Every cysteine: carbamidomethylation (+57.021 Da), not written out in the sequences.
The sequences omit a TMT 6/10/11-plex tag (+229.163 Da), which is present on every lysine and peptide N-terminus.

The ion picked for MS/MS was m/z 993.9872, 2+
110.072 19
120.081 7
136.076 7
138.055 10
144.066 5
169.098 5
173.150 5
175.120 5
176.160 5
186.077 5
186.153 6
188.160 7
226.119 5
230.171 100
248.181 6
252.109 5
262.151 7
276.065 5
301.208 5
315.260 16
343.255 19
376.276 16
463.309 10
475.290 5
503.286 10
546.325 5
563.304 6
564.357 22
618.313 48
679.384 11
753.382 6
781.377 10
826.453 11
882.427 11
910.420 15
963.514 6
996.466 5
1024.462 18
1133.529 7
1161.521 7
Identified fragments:
  376.276 y1 +K
  463.309 y2 +S
  564.357 y3 +T
  679.384 y4 +N[Deamidated]
  826.453 y5 +F
  963.514 y6 +H
  343.255 b1 +L
  503.286 b2 +C
  618.313 b3 +D
  781.377 b4 +Y
  910.420 b5 +E
  1024.462 b6 +N
  1161.521 b7 +H
  315.260 a1
  475.290 a2
  753.382 a4
  882.427 a5
  996.466 a6
  1133.529 a7
  252.109 int(NH)
  276.065 int(CD)
  110.072 Imm-H
  120.081 Imm-F
  136.076 Imm-Y
  230.171 whole tag
Assignment: LCDYENHFN[Deamidated]TSK
Estimated confidence: 99%
Alternative assignments: none in contention
PTMs: deamidation on N9
Elemental formula: C81[13C]8H133N19[15N]2O28S
Calculated monoisotopic mass: 1985.9559 Da
Mass error: +2.0 ppm
Bonds covered: 11 of 11
Source protein: H(+)/Cl(-) exchange transporter 5 (Clcn5, Q9WVD4)
Species: Mus musculus

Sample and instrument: The sample was prepared from Mus musculus. Recorded for this sample: strain: C57BL/6J; material: pancreatic islets.